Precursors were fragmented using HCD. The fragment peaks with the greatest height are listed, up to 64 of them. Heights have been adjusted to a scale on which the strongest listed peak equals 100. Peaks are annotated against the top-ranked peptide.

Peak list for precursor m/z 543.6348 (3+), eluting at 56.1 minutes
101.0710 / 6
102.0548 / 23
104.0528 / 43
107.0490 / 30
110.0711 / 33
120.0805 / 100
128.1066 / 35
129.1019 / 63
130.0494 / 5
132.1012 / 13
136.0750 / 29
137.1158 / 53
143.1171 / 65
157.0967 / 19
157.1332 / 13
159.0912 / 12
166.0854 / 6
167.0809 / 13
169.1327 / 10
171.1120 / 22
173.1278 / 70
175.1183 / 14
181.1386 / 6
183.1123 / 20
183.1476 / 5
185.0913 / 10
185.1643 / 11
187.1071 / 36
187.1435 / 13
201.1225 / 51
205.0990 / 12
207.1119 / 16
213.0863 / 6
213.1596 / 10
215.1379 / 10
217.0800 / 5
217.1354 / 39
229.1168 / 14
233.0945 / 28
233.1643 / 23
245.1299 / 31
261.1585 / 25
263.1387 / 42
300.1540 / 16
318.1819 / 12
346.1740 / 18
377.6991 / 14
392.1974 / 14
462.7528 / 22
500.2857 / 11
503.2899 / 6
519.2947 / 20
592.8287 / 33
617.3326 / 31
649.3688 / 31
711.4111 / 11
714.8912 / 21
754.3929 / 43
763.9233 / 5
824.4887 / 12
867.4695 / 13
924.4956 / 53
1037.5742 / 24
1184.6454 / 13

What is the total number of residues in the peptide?
Its length is 14 residues.

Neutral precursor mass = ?
The neutral mass is 1627.883 Da, from (m/z − 1.00728) × 3.

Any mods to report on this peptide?
No.

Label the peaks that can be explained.
ion	m/z
y4	503.29
y5 +N	617.33
y6 +H	754.39
y6 2+	377.70
y7 +L	867.47
y8 +G	924.50
y8 2+	462.75
y9 +L	1037.57
y9 2+	519.29
y10 +F	1184.65
y10 2+	592.83
y11 2+ +L	649.37
y12 2+ +M	714.89
b2 +VT	201.12
y1-H2O	102.05
b2-H2O	183.11
a2	173.13
internal-LG-CO	143.12
internal-LG	171.11
internal-TM-CO	205.10
internal-ML-CO	217.14
internal-TM	233.09
internal-LF-CO	233.16
internal-ML	245.13
internal-LF	261.16
internal-FLG	318.18
internal-MLF	392.20
immonium Q	101.07
immonium M	104.05
immonium H	110.07
immonium F	120.08

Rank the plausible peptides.
* VTMLFLGLHNVRQT (confidence 0.99)

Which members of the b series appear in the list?
b2.